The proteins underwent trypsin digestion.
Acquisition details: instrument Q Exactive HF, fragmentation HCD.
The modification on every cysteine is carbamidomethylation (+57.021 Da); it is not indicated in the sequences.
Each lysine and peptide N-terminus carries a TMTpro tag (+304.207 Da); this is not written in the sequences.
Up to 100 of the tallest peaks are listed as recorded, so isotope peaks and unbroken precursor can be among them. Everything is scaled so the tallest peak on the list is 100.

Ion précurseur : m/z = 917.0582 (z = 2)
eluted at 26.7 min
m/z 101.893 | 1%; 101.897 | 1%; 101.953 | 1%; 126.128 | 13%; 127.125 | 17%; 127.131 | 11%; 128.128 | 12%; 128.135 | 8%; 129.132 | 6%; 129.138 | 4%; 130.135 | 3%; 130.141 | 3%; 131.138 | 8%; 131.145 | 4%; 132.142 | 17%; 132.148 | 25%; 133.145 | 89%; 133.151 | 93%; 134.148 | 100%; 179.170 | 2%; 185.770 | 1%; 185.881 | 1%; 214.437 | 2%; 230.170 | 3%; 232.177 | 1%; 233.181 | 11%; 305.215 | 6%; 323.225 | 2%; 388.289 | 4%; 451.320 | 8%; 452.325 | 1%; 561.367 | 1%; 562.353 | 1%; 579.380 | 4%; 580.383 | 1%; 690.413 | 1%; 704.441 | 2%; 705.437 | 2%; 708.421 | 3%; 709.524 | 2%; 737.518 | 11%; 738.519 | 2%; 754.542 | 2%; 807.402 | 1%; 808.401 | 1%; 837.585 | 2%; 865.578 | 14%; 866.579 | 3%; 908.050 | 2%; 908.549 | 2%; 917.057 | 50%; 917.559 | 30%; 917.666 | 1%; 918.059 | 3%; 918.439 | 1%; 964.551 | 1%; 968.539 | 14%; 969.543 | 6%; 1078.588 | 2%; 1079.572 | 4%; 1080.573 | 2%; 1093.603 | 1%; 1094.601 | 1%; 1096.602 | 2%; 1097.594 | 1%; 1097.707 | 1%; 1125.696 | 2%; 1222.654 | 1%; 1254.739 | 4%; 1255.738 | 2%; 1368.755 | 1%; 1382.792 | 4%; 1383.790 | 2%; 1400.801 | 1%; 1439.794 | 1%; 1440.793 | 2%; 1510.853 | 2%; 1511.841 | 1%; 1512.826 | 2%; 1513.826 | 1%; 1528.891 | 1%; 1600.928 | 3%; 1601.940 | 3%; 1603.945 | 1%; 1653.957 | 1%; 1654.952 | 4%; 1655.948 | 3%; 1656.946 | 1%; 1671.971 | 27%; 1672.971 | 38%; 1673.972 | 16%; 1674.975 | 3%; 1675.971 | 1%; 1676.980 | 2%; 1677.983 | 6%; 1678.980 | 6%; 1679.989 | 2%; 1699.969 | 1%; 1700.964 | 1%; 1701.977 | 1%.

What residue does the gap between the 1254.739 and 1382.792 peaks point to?
The gap equals 128.053 and corresponds to glutamine (Q), which has a residue mass of 128.059.

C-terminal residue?
Lysine, written K.

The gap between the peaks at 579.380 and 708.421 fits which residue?
Peak-to-peak difference 129.041; matches glutamate (E), residue mass 129.043.

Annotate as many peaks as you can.
y1 = 451.320, y2 = 579.380, y3 = 708.421, y5 = 968.539, y6 = 1096.602, b1 = 737.518, b2 = 865.578, b4 = 1125.696, b5 = 1254.739, b6 = 1382.792, y2-H2O = 561.367, y2-NH3 = 562.353, y3-H2O = 690.413, y6-H2O = 1078.588, y6-NH3 = 1079.572, a1 = 709.524, a2 = 837.585, prec-H2O(2+) = 908.050, prec(2+) = 917.057, tag ion = 305.215, reporter = 126.128, reporter = 127.125, reporter = 127.131, reporter = 128.128, reporter = 128.135, reporter = 129.132, reporter = 129.138, reporter = 130.135, reporter = 130.141, reporter = 131.138, reporter = 131.145, reporter = 132.142, reporter = 132.148, reporter = 133.145, reporter = 133.151, reporter = 134.148, y1 M+1 = 452.325, y2 M+1 = 580.383, b1 M+1 = 738.519, b2 M+1 = 866.579, prec-H2O(2+) M+1 = 908.549, prec(2+) M+1 = 917.559, prec(2+) M+2 = 918.059, y5 M+1 = 969.543, y6-NH3 M+1 = 1080.573, b5 M+1 = 1255.738, b6 M+1 = 1383.790

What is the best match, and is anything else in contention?
#1 KQPYEQK: 0.99

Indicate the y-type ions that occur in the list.
y1, y2, y3, y5 and y6.

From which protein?
High mobility group protein B2 (HMGB2, P26583), residues 141 to 147.

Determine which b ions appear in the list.
b1, b2, b4, b5 and b6.

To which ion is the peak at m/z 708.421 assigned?
The annotation at m/z 708.421 is y3, which stands for the last 3 residues (EQK), charge 1+.